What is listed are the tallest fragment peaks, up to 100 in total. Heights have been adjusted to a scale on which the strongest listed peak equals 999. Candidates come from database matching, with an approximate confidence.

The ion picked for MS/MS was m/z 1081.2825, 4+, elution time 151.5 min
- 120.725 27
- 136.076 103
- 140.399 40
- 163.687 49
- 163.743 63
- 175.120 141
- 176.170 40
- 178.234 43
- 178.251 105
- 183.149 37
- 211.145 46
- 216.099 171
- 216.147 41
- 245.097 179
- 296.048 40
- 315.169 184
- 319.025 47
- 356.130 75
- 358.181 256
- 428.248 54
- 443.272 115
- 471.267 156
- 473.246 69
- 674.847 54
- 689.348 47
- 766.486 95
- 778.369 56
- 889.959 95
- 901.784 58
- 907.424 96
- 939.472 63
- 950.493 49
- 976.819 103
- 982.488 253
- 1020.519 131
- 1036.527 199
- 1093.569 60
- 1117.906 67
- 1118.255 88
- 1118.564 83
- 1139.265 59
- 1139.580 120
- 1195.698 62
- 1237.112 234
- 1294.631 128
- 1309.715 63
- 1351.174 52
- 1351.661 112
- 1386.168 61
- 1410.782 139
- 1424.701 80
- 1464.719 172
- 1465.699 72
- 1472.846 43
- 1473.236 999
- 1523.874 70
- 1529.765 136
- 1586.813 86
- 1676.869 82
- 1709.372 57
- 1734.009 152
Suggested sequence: LGYSASGAAEPM[+15.9949]IIPFLDC[+57.0215]QIGHVTLSEGYERPELTLDR (90%)
Modified residues: oxidation on M12 and carbamidomethylation on C19 | Chemical formula: C190H297N49O62S2 | Theoretical neutral mass: 4321.1035 Da | Precursor error: -0.6 ppm | Explained intensity: 56% | Cleavages seen: 13 of 38 | Protein's organism: Caenorhabditis elegans | Stretches of unproven order: L1-A9, P11-I13, C19-I21, G22-H23, T25-E28, G29-D38
Ions assigned:
| m/z | ion |
|---|---|
| 175.120 | y(1) |
| 674.847 | y(11)++ |
| 889.959 | y(15)++ |
| 939.472 | y(16)++ |
| 1036.527 | y(18)++ |
| 1237.112 | y(21)++ |
| 1294.631 | y(22)++ |
| 1351.174 | y(23)++ |
| 1424.701 | y(24)++ |
| 1473.236 | y(25)++ |
| 982.488 | y(25)+++ |
| 1529.765 | y(26)++ |
| 778.369 | b(9) |
| 907.424 | b(10) |
| 1464.719 | y(25)-NH3++ |
| 183.149 | internal IP-CO |
| 211.145 | internal IP |
| 216.099 | internal ASG |
| 245.097 | internal PM[+15.9949] |
| 358.181 | internal PM[+15.9949]I |
| 471.267 | internal PM[+15.9949]II |
| 136.076 | Imm-Y |

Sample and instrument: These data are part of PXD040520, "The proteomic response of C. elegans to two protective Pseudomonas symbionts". Taxon: Caenorhabditis elegans. Recorded for this sample: material: whole body; genotype: wild type; treatment: Pseudomonas lurida MYb11; time: 12 h post L4 (young adult); medium: peptone-free medium plates. Protease for the digest: trypsin. Instrument and fragmentation method: Orbitrap Fusion Lumos, HCD.